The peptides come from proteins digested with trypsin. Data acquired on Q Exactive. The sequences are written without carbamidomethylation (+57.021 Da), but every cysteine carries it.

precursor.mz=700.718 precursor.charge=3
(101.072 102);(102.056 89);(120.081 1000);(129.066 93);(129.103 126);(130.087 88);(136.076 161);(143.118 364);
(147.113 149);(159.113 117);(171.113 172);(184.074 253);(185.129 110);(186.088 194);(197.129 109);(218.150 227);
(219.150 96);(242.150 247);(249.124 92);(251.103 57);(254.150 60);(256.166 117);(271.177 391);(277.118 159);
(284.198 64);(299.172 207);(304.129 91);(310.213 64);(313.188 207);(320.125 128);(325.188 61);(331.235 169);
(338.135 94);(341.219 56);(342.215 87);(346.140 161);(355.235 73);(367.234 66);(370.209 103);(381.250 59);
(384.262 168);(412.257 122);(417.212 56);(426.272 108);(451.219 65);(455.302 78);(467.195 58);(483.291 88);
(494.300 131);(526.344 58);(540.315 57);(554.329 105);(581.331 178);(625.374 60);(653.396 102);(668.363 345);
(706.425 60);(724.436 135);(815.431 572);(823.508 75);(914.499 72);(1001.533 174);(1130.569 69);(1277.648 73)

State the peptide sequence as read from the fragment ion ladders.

Precursor neutral mass is 2099.132 Da (m/z 700.718, charge state 3+).

y ions read from the C-terminal end; the starting point is water plus a proton (19.018):
y1 147.113: +128.095 = K
y2 218.150: +71.037 = A
y3 331.235: +113.085 = L/I
y4 494.300: +163.065 = Y
y5 581.331: +87.031 = S
y6 668.363: +87.032 = S
y7 815.431: +147.068 = F
y8 914.499: +99.068 = V
y9 1001.533: +87.034 = S
y10 1130.569: +129.036 = E
y11 1277.648: +147.079 = F
Subtracting the last y ion from MH+: 822.49 = an unresolved gap

b series, N-terminal end first, starting from the mass of a proton (1.007):
b? 129.066: +128.059 = a gap (could be Q, or A + G, in either order)
b? 186.088: +57.022 = G
b? 299.172: +113.084 = L/I
b? 412.257: +113.085 = L/I
b? 483.291: +71.034 = A
b? 554.329: +71.038 = A
b? 653.396: +99.067 = V
b? 724.436: +71.040 = A
b? 823.508: +99.072 = V

Together the steps give [gap 128.059]GLLAAVAVFESVFSSYLAK, with each open stretch written as its mass. L = Leu or Ile.

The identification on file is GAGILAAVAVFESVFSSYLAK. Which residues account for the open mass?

The gap of 128.059 is GA, calculated 128.059.
Calculated mass 2099.130 Da; observed 2099.132 Da.

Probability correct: 99%
Interpreted peaks: 147.113 [y_1] | 218.150 [y_2] | 331.235 [y_3] | 494.300 [y_4] | 581.331 [y_5] | 668.363 [y_6] | 815.431 [y_7] | 914.499 [y_8] | 1001.533 [y_9] | 1130.569 [y_10] | 1277.648 [y_11] | 129.066 [b_2] | 186.088 [b_3] | 299.172 [b_4] | 412.257 [b_5] | 483.291 [b_6] | 554.329 [b_7] | 653.396 [b_8] | 724.436 [b_9] | 823.508 [b_10] | 129.103 [y_1-H2O] | 130.087 [y_1-NH3] | 706.425 [b_9-H2O] | 101.072 [a_2] | 271.177 [a_4] | 384.262 [a_5] | 455.302 [a_6] | 143.118 [internal GI-CO] | 171.113 [internal GI] | 185.129 [internal LA] | 242.150 [internal AGI] | 249.124 [internal FE-CO] | 251.103 [internal SY] | 256.166 [internal LAA] | 277.118 [internal FE] | 284.198 [internal GIL] | 313.188 [internal AAVA] | 320.125 [internal SSY-H2O] | 338.135 [internal SSY] | 341.219 [internal AVAV] | 355.235 [internal AGIL] | 451.219 [internal SSYL] | 102.056 [imm. E] | 120.081 [imm. F] | 136.076 [imm. Y]